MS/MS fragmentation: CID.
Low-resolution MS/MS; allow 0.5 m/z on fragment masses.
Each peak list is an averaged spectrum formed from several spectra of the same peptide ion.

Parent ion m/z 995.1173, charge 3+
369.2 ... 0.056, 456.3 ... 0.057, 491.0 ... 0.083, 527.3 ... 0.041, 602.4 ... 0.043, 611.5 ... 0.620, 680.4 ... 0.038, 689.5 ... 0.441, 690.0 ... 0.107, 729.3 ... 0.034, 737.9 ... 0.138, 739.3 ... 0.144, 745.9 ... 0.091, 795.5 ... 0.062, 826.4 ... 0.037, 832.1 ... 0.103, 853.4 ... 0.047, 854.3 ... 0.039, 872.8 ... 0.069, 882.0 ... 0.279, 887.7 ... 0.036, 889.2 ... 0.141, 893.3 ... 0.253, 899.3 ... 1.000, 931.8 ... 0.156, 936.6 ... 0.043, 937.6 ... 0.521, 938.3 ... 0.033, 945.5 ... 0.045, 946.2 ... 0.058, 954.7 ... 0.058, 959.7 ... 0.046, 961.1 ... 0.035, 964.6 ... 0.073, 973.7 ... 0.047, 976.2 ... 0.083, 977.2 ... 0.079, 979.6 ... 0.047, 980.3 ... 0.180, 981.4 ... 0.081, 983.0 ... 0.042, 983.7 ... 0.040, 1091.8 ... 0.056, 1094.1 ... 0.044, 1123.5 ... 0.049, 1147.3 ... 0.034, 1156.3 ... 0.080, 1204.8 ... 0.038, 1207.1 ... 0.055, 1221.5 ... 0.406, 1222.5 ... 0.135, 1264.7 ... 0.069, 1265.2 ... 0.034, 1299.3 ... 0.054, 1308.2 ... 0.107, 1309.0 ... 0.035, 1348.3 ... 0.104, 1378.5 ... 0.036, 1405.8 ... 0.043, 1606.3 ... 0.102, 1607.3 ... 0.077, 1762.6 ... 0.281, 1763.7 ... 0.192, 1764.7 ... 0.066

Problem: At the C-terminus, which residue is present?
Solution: Arginine, R.

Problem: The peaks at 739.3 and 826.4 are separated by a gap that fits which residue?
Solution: Observed 87.1, residue mass 87.0, matched to serine (S).

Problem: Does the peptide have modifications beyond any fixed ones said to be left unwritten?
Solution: Yes; acetylation on the N-terminus.

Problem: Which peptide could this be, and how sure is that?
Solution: [+42.0106]-MDPGTEEYELNGDLRPGSPGSPDASPPR (0.99)

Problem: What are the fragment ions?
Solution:
y26(3+): 899.3
y13(2+): 611.5
y27(3+): 937.6
y14(2+): 689.5
y13: 1221.5
b15: 1762.6
b15(2+): 882.0
y26-H2O(3+) or y26-NH3(3+): 893.3
b15 13C: 1763.7
y10: 980.3
y7: 739.3
y18(2+): 889.2
y13 13C: 1222.5
b25(2+): 1308.2
y26(2+): 1348.3
y17(2+): 832.1
y15(2+): 745.9
y10(2+): 491.0
y10 13C: 981.4
b24(2+): 1264.7
b15-H2O(2+): 872.8
y3: 369.2
y19(2+): 945.5
y27(2+): 1405.8
y5: 527.3
y14-H2O(2+): 680.4
y8: 826.4
b12: 1378.5

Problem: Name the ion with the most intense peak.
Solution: The peak at m/z 899.3 comes from y26(3+), that is, the last 26 residues (PGTEEYELNGDLRPGSPGSPDASPPR), charge 3+.

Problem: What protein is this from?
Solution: Ninjurin-1 (Ninj1, P70617), residues 1 to 28.

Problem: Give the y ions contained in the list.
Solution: y3, y5, y7, y8, y10, y13, y14, y15, y17, y18, y19, y26 and y27.